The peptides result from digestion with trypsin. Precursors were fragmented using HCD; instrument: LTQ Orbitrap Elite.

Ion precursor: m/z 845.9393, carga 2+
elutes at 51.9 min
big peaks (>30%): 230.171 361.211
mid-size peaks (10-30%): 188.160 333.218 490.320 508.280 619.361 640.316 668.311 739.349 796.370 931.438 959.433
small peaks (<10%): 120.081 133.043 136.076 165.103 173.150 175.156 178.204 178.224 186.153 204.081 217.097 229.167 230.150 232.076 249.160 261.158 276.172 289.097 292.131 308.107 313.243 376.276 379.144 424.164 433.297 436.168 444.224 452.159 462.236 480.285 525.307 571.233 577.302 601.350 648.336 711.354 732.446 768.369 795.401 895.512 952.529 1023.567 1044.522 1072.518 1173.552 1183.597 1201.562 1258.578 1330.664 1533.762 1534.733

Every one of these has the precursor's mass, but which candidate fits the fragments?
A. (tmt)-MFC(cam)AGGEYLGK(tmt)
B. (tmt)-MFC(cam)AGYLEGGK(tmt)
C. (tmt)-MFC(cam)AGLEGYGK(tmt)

Selected: B, (tmt)-MFC(cam)AGYLEGGK(tmt).

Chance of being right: 0.99
Peak annotations:
- 230.171: cleaved tag
- 361.211: b1
- 333.218: a1
- 796.370: b5
- 490.320: y3
- 668.311: b3
- 931.438: a6
- 508.280: b2
- 640.316: a3
- 959.433: b6
- 619.361: y4
- 739.349: b4
- 480.285: a2
- 732.446: y5
- 376.276: y1
- 711.354: a4
- 289.097: int C(cam)AG
- 952.529: y7
- 433.297: y2
- 136.076: immonium Y
- 1072.518: b7
- 120.081: immonium F
- 308.107: int FC(cam)
- 1201.562: b8
- 1023.567: y8
- 895.512: y6
- 601.350: y4-18
- 1183.597: y9
- 232.076: int C(cam)A
- 452.159: int C(cam)AGY
- 204.081: int C(cam)A-28
- 1330.664: y10
- 768.369: a5
- 1044.522: a7
- 292.131: int AGY
- 436.168: int FC(cam)AG
- 133.043: immonium C(cam)
- 379.144: int FC(cam)A
- 1258.578: b9